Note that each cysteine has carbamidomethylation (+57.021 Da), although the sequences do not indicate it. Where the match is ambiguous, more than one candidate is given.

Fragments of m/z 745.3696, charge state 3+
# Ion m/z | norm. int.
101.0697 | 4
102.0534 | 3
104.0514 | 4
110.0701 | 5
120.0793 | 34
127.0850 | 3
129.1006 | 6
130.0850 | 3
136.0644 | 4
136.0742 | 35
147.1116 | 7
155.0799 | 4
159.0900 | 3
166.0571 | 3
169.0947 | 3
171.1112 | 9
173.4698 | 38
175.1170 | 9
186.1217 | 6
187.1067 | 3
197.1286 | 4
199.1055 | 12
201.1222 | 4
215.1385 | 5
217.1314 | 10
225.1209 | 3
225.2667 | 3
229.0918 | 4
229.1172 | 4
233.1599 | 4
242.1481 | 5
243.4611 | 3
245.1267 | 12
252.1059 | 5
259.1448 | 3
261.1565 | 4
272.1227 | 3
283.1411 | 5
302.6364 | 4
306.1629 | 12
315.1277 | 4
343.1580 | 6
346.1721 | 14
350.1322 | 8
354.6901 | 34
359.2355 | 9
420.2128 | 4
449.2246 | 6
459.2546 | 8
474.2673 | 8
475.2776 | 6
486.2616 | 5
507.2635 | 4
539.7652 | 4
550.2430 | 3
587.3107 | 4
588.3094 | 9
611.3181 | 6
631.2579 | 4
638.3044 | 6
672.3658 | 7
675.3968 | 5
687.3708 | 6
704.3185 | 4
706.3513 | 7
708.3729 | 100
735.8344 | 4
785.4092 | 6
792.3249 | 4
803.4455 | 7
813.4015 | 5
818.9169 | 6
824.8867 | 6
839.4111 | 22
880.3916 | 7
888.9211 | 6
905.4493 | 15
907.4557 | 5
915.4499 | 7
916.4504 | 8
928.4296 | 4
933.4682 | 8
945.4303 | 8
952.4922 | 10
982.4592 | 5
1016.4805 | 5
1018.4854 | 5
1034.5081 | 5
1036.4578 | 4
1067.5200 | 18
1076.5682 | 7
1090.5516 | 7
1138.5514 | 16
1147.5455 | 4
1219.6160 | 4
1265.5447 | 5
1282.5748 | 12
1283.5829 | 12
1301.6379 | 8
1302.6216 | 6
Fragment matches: 101.0697 -> immonium Q, 104.0514 -> immonium M, 110.0701 -> immonium H, 120.0793 -> immonium F, 136.0742 -> immonium Y, 171.1112 -> a2, 175.1170 -> y1, 199.1055 -> b2, 217.1314 -> internal-PF-CO, 229.1172 -> y4-NH3++, 233.1599 -> internal-FL-CO, 242.1481 -> internal-LQ, 245.1267 -> internal-PF, 261.1565 -> internal-FL, 306.1629 -> y5++, 346.1721 -> b3, 350.1322 -> internal-YAD, 354.6901 -> y6++, 359.2355 -> y3, 420.2128 -> y7++, 459.2546 -> b4, 474.2673 -> y4, 486.2616 -> internal-PFLQ, 587.3107 -> b5, 611.3181 -> y5, 708.3729 -> y6, 839.4111 -> y7, 915.4499 -> b9-H2O, 916.4504 -> b9-H2O M+1, 933.4682 -> b9, 952.4922 -> y8, 1018.4854 -> y18++, 1067.5200 -> y9, 1138.5514 -> y10, 1265.5447 -> b12-NH3, 1282.5748 -> b12, 1283.5829 -> b12 M+1
Candidate peptides:
1. TPFLQSGTTYADLMPHDLAR	confident
Modifications: none; Precursor mass error: +1.4 ppm; Bond coverage: 14 of 19; Species: Labeo rohita; Observed mass: 2233.087 Da; Stretches of unproven order: T1-P2, S6-T9, L18-A19

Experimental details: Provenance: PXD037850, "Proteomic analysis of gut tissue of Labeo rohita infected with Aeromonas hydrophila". The sample was taken from Labeo rohita. Peptides were produced with trypsin as the protease. Instrument used: Orbitrap Fusion. Fragmentation used: HCD.